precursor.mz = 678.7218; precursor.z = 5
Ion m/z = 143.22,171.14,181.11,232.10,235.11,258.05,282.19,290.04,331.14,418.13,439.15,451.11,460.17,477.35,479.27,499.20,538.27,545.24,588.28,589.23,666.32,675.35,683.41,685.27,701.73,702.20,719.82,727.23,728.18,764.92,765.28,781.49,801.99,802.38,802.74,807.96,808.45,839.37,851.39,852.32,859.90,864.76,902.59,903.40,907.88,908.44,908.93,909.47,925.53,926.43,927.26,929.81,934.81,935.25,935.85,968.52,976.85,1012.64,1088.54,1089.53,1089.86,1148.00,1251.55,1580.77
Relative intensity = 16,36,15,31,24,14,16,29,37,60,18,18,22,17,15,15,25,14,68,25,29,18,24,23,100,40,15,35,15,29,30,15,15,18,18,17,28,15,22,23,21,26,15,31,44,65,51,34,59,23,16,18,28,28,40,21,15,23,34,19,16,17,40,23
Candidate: VAC(+57.02)EQPPSVENGVAHPHSEIYYSGDKVTYR
P(correct): 99%
Chemical formula: C148H221N41O49S
Backbone bonds with an ion: 17 of 29
Source protein: Coagulation factor XIII B chain (F13b, Q07968)
Precursor neutral mass: 3388.573 Da
Fragment matches:
171.14 b2
331.14 b3
439.15 y3
460.17 b4
538.27 y4
588.28 b5
589.23 b5 13C
666.32 y5
685.27 b6
719.82 b14 2+
727.23 y19 3+
765.28 b7-NH3 or y20 3+
781.49 y6
808.45 y21 3+
851.39 b8-H2O or b23 3+
852.32 b8-NH3
902.59 y24 3+
907.88 y15 2+
908.93 b25 3+
925.53 y8
926.43 y8 13C
934.81 y25 3+
968.52 b9
1088.54 y9
1089.53 y9 13C
1089.86 y19 2+
1251.55 y10
1580.77 y13

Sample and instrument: Organism of origin: Mus musculus. Proteins were subjected to digestion with trypsin. Fragment masses are of low resolution, good to about 0.5 m/z.